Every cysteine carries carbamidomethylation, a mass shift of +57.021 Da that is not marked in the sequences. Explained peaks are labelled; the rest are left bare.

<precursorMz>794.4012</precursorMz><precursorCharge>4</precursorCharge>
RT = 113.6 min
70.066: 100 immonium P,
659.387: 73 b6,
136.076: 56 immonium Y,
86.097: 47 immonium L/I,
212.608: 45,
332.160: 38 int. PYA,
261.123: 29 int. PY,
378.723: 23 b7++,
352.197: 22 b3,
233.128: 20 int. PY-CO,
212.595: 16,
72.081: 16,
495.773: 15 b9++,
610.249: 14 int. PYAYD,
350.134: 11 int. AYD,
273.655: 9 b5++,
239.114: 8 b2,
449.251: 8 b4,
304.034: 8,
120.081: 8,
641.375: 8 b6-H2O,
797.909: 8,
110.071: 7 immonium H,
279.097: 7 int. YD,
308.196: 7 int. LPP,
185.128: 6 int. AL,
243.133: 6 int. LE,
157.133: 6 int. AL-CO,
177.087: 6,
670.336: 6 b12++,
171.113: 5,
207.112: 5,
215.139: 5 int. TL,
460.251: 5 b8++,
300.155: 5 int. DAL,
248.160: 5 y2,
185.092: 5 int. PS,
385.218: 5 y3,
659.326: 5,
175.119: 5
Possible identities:
1) HTLPPLPYAYDALEPSISAEIM[+15.9949]NLHHTK, 90%
Modified residues: oxidation on M22
Molecular formula: C144H220N36O43S
Precursor error: -3.1 ppm
Explained intensity: 81%
Bond coverage: 11 of 27
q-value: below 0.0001
Protein: Superoxide dismutase [Mn], mitochondrial (SOD2, J9VWW9)
Location: 29-56
Neutral mass: 3173.576 Da

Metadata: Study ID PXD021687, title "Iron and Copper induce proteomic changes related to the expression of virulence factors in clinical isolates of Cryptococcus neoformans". The specimen is from Cryptococcus neoformans VNI. The sample: strain: clinical isolate 2807 (VNI); material: cytoplasmic protein extract of yeast cells; medium: minimal medium. Cleavage enzyme: trypsin. Data were collected on Q Exactive HF.